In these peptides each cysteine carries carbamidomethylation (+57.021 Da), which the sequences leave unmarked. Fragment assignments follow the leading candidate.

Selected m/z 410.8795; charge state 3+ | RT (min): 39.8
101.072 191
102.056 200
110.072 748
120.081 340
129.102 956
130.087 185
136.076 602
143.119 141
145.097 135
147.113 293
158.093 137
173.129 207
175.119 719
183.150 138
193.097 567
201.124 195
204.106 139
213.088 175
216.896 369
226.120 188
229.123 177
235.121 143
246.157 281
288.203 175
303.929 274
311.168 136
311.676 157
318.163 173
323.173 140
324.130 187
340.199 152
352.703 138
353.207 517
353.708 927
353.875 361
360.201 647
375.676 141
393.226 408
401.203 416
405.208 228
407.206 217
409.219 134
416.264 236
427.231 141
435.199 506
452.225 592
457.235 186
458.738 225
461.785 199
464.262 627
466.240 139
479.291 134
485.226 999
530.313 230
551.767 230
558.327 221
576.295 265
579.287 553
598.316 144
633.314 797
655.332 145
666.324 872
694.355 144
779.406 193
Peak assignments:
101.072	imm. Q
158.093	y1-17
175.119	y1
288.203	y2
405.208	precursor-17^3
409.219	y7^2
416.264	y3
457.235	a4
485.226	b4
576.295	y4
598.316	b5
633.314	y5
655.332	b6
Ranked matches:
1. CRPALGCQLR (98%)
Modified residues: only the fixed ones | Elemental formula: C49H87N19O14S2 | Theoretical neutral mass: 1229.6121 Da | Mass error: +3.7 ppm | Matched intensity: 21% | Bonds covered: 7 of 9 | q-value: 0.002 | Taxon: Mus musculus | Order not shown by the fragments: C1-P3
Likely co-fragmented peptide: KGEHLSDAFAR [z=3] - y2 246.157, y3 393.226, b4 452.225, y4 464.262, y5 579.287, y6 666.324, y7 779.406

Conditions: The sample was taken from Mus musculus. Recorded for this sample: genotype: wild type; health: healthy. Protease: trypsin. The mass spectrometer used was Q Exactive HF-X, with HCD as the fragmentation method.